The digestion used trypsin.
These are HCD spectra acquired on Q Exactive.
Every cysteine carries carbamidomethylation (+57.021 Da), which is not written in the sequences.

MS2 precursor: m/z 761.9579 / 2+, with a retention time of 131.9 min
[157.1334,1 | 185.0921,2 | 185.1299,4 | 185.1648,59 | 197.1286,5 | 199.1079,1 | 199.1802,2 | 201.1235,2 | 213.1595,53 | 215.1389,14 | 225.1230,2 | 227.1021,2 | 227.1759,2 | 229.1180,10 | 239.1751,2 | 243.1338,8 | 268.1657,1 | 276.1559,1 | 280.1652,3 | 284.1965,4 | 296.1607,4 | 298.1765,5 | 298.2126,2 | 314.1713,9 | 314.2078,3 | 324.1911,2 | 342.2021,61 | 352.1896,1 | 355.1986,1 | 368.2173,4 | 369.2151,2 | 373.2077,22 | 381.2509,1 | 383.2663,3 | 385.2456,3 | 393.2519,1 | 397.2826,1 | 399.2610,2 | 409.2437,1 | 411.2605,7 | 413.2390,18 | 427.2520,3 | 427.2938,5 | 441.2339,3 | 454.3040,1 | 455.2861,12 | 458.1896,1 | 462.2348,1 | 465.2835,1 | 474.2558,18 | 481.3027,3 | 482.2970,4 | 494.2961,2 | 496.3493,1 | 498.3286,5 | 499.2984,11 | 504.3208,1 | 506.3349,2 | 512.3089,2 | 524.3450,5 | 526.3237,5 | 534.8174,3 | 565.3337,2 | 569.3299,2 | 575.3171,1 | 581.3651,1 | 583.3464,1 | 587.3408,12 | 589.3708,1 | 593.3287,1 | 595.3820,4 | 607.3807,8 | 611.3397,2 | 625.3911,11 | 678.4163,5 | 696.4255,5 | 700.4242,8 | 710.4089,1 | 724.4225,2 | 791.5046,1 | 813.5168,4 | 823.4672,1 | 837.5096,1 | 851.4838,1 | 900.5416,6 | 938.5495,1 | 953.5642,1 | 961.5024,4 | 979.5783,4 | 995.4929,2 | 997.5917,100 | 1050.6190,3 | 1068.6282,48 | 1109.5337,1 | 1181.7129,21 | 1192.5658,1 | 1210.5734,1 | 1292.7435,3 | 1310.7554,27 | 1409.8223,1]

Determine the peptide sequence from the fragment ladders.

Precursor record: m/z 761.9579 | charge 2+ | neutral mass 1521.901 Da.

Start at 19.018 (water plus a proton) and follow the y series from the C-terminus:
y2 276.1559: +257.1381 = perhaps E + K, or R + T (order unknown)
y3 373.2077: +97.0518 = P
y4 474.2558: +101.0481 = T
y5 587.3408: +113.0850 = L/I
y6 700.4242: +113.0834 = L/I
y8 900.5416: +200.1174 = perhaps L/I + S, or T + V (order unknown)
y9 997.5917: +97.0501 = P
y10 1068.6282: +71.0365 = A
y11 1181.7129: +113.0847 = L/I
y12 1310.7554: +129.0425 = E
y13 1409.8223: +99.0669 = V
Gap between the last y ion and the whole peptide (MH+): 113.09 = L/I

The b ladder begins at 1.007 (a proton) and is read from the N-terminus:
b2 213.1595: +212.1522 = perhaps L/I + V (order unknown)
b3 342.2021: +129.0426 = E
b4 455.2861: +113.0840 = L/I
b5 526.3237: +71.0376 = A
b7 710.4089: +184.0852 = perhaps P + S (order unknown)

Between the cleavages of b 710.4089 and y 900.5416, by the precursor mass: 87.03 = S
Between the cleavages of b 710.4089 and y 700.4242, by the precursor mass: 113.08 = L/I

Sequence with mass gaps: LVELAPSLLLTP[257.1381]. I and L are not distinguished.

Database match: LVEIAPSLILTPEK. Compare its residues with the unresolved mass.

EK weighs 257.138, for the gap of 257.1381.
Total: 1521.902 Da calculated, 1521.901 Da from the precursor.

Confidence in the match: very high
Matched peaks: y2 +EK at 276.1559, y3 +P at 373.2077, y4 +T at 474.2558, y5 +L at 587.3408, y6 +I at 700.4242, y8 +SL at 900.5416, y9 +P at 997.5917, y9 2+ at 499.2984, y10 +A at 1068.6282, y10 2+ at 534.8174, y11 +I at 1181.7129, y12 +E at 1310.7554, y13 +V at 1409.8223, b2 +LV at 213.1595, b3 +E at 342.2021, b4 +I at 455.2861, b5 +A at 526.3237, b7 +PS at 710.4089, y3-H2O at 355.1986, y5-H2O at 569.3299, y9-H2O at 979.5783, y10-H2O at 1050.6190, y12-H2O at 1292.7435, b3-H2O at 324.1911, a2 at 185.1648, a3 at 314.2078, a4 at 427.2938, a5 at 498.3286, internal-IA-CO at 157.1334, internal-PS at 185.0921, internal-IA at 185.1299, internal-LT-H2O at 197.1286, internal-TP at 199.1079, internal-LI-CO at 199.1802, internal-SL at 201.1235, internal-LT at 215.1389, internal-EI-H2O at 225.1230, internal-PE at 227.1021, internal-LI at 227.1759, internal-VE at 229.1180, internal-EI at 243.1338, internal-PSL-H2O at 280.1652, internal-EIA-H2O at 296.1607, internal-PSL at 298.1765, internal-EIA at 314.1713, internal-IAPS at 369.2151, internal-PSLI at 411.2605, internal-VEIA at 413.2390, internal-LTPE at 441.2339, internal-PSLIL at 524.3450, internal-PSLILT at 625.3911